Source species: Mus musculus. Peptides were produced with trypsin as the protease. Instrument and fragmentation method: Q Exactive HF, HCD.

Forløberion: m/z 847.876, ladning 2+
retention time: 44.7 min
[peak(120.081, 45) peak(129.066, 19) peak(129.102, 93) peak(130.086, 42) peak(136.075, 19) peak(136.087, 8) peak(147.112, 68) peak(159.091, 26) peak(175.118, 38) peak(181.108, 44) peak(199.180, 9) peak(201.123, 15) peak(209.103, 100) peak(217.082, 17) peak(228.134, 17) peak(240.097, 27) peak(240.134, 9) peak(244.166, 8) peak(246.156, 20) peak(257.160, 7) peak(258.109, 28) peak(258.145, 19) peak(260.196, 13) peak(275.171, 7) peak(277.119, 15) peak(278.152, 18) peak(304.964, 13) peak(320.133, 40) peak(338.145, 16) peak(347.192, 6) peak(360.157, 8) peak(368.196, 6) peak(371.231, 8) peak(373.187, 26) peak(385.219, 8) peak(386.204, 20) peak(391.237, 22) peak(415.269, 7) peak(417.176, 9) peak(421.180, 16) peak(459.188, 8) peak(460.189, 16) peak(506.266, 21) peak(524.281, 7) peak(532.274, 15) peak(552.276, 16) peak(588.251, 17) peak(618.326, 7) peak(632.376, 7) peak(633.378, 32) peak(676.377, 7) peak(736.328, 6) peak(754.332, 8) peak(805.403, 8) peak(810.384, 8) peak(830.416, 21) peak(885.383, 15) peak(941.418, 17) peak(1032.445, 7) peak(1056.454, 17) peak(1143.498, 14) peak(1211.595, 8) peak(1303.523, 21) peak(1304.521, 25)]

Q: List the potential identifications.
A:
1. HAETLSN(deam)MFMEQQK [0.99]

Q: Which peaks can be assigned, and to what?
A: y1 147.112, y2 275.171, y4 532.274, y6 810.384, y7 941.418, y8 1056.454, y9 1143.498, b2 209.103, b3 338.145, b5 552.276, b7 754.332, b8 885.383, b9 1032.445, y1-18 129.102, y1-17 130.086, y2-18 257.160, y2-17 258.145, y3-18 385.219, y3-17 386.204, b3-18 320.133, b4-18 421.180, b7-18 736.328, a2 181.108, a5 524.281, internal-LS 201.123, internal-EQ-18 240.097, internal-EQ 258.109, imm(F) 120.081

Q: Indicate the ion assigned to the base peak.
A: m/z 209.103 is identified as b2, representing the first 2 residues (HA), charge 1+.

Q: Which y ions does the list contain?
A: y1, y2, y4, y6, y7, y8 and y9.

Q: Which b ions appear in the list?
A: b2, b3, b5, b7, b8 and b9.

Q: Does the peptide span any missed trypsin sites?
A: No missed cleavages.